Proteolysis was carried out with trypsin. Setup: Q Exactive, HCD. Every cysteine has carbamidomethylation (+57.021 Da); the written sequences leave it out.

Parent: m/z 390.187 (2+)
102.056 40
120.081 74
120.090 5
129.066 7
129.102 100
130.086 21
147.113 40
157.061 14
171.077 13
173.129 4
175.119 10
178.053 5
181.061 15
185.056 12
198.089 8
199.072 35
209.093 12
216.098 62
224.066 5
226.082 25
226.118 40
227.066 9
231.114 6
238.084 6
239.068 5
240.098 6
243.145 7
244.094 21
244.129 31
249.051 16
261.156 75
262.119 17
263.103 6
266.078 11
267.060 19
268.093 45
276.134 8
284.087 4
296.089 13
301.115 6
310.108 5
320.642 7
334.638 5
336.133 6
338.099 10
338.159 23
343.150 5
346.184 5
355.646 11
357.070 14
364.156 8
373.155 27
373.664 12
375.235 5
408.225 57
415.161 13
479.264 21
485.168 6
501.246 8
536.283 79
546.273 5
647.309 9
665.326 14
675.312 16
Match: NEGAFNK - firm
Chemical formula: C33H50N10O12
Bonds covered: 6 of 6
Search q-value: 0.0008
Observed mass: 778.359 Da
Order not fixed by the main ion series: none
Identified fragments:
102.06: E immonium
120.08: F immonium
129.07: int. GA
129.10: y1-18
130.09: y1-17
147.11: y1
216.10: a2
226.08: b2-18
227.07: b2-17
243.15: y2-18
244.09: b2
244.13: y2-17
261.16: y2
262.12: int. FN
276.13: int. GAF
284.09: b3-17
301.12: b3
408.23: y3
479.26: y4
536.28: y5
665.33: y6